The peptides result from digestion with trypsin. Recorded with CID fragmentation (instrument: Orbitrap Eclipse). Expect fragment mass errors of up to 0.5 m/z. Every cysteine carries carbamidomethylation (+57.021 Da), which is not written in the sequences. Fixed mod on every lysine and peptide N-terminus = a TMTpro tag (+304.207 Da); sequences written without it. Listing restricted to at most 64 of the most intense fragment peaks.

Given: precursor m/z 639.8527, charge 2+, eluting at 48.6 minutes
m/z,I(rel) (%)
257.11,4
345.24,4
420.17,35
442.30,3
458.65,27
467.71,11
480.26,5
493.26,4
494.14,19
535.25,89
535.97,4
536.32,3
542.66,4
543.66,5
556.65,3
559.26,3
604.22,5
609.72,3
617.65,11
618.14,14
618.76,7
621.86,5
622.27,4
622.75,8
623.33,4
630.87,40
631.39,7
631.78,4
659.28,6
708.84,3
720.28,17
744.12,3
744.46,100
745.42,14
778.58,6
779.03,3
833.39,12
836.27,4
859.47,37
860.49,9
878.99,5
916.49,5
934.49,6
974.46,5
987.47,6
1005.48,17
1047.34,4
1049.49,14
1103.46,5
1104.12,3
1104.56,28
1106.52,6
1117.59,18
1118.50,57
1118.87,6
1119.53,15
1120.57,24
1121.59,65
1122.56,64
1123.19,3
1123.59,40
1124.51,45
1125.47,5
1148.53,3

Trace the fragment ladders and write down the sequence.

The neutral mass is 1277.691 Da for the 2+ precursor at m/z 639.8527.

y series, reading in from the C-terminus, initial value water plus a proton (19.018):
y? 345.24: +326.22 = a mass that would fit Y + Y
y? 559.26: +214.02 = a gap that could be D + V, or L/I + T
y? 744.46: +185.20 = a gap that could be A + N, or G + Q
y? 859.47: +115.01 = D
MH+ minus the last y ion: 419.23 = D with the terminal +304.21

b series, read from the N-terminus, beginning at a proton (1.007):
b1 420.17: +419.16 = D with the terminal +304.21
b2 535.25: +115.08 = D
b? 720.28: +185.03 = a gap that could be A + N, or G + Q
b? 833.39: +113.11 = L/I
b? 934.49: +101.10 = T
b? 1005.48: +70.99 = A
b? 1104.56: +99.08 = V
From the last b ion up to MH+ less water: 156.13 = R

Together the steps give DD(185.03 Da)LTAVR, with each open stretch written as its mass. Read L as L or I.

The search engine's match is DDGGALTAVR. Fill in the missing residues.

Gap 185.03 -> GGA (185.080)
The peptide's calculated mass is 1277.690 Da.

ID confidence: 99%
Marked peaks: 257.11 y2-NH3 | 345.24 y3 | 420.17 b1 | 535.25 b2 | 559.26 y5 | 630.87 prec-H2O²⁺ | 720.28 b5 | 744.46 y8 | 745.42 y8 13C | 833.39 b6 | 859.47 y9 | 860.49 y9 13C | 916.49 b7-H2O | 934.49 b7 | 987.47 b8-H2O | 1005.48 b8 | 1104.56 b9